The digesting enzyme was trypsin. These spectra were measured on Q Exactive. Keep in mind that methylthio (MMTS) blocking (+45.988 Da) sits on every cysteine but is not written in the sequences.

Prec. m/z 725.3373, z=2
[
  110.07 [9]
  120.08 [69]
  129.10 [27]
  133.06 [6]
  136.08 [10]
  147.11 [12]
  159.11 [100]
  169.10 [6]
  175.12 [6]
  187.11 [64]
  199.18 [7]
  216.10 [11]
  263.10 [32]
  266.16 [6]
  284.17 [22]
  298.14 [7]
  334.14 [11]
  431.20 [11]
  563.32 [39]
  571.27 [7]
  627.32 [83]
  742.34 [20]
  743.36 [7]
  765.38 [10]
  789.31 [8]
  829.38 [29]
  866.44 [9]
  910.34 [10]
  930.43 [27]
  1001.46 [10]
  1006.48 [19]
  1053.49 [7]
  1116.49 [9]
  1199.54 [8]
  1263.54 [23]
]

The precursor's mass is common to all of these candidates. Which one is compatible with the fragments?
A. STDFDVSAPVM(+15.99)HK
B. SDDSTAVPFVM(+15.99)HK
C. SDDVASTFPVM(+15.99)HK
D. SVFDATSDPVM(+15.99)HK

SVFDATSDPVM(+15.99)HK, option D. Matching b and y ions: 4 for A, 3 for B, 4 for C and 11 for D.

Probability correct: 99%
Peak labels: [(110.07, "imm H"), (120.08, "imm F"), (129.10, "y1-H2O"), (147.11, "y1"), (159.11, "a2"), (169.10, "b2-H2O"), (187.11, "b2"), (263.10, "int. FD"), (266.16, "y2-H2O"), (284.17, "y2"), (334.14, "int. FDA"), (431.20, "y3"), (563.32, "y5-CH4SO"), (627.32, "y5"), (742.34, "y6"), (765.38, "y7-CH4SO"), (829.38, "y7"), (930.43, "y8"), (1001.46, "y9"), (1116.49, "y10"), (1263.54, "y11")]